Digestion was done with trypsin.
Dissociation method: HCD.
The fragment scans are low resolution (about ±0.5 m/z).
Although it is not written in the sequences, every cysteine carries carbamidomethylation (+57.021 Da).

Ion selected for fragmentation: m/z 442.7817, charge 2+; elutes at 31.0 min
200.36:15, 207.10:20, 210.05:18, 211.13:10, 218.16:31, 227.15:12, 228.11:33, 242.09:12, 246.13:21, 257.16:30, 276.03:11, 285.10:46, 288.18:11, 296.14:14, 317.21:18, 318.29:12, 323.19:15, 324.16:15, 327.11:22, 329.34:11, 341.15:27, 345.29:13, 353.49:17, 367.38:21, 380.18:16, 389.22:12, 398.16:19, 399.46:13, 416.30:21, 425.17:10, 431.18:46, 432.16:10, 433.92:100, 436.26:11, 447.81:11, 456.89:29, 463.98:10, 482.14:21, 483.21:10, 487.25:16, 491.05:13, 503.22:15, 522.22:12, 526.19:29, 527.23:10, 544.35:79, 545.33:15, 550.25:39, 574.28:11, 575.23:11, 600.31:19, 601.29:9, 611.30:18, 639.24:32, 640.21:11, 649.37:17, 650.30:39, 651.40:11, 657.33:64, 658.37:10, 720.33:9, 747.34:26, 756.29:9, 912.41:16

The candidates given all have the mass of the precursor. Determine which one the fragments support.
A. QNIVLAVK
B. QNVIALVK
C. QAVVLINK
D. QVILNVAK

Final answer: D, QVILNVAK.

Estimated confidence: 99%
Labelled peaks: 433.92 (precursor-H2O++); 544.35 (y5); 657.33 (y6); 431.18 (y4); 550.25 (b5-H2O); 228.11 (b2); 218.16 (y2); 341.15 (b3); 317.21 (y3); 210.05 (b2-H2O); 649.37 (b6-H2O); 545.33 (y5 isotope); 324.16 (b3-NH3); 323.19 (b3-H2O); 329.34 (y6++); 436.26 (b4-H2O); 658.37 (y6 isotope); 432.16 (y4 isotope)